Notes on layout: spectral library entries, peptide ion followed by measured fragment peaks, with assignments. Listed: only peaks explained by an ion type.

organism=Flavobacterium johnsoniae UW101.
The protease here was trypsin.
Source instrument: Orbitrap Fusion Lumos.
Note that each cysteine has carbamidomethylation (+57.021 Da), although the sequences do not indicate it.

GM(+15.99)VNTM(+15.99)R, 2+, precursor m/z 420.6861
[141.065,21] b2-CH4SO
[158.091,4] y1-NH3
[175.118,18] y1
[205.062,45] b2
[240.133,7] b3-CH4SO
[322.153,3] y2
[359.202,14] y3-CH4SO
[388.687,6] prec-CH4SO++
[423.199,11] y3
[473.243,58] y4-CH4SO
[520.215,6] y4-NH3
[537.241,26] y4
[572.311,100] y5-CH4SO
[636.309,32] y5
Confidence: 0.99

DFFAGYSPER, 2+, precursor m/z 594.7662
[120.080,82] immonium F
[136.075,17] immonium Y
[157.107,2] y1-H2O
[158.092,3] y1-NH3
[175.118,22] y1
[191.117,11] int. FA-CO
[219.112,9] int. FA
[227.102,3] int. PE
[235.107,92] a2
[245.091,3] b2-H2O
[263.101,46] b2
[276.132,4] int. FAG
[384.186,22] y3-NH3
[401.213,11] y3
[410.169,11] b3
[471.218,5] y4-NH3
[488.244,26] y4
[651.305,17] y5
[708.327,100] y6
[779.363,88] y7
[926.430,48] y8
Confidence: 0.99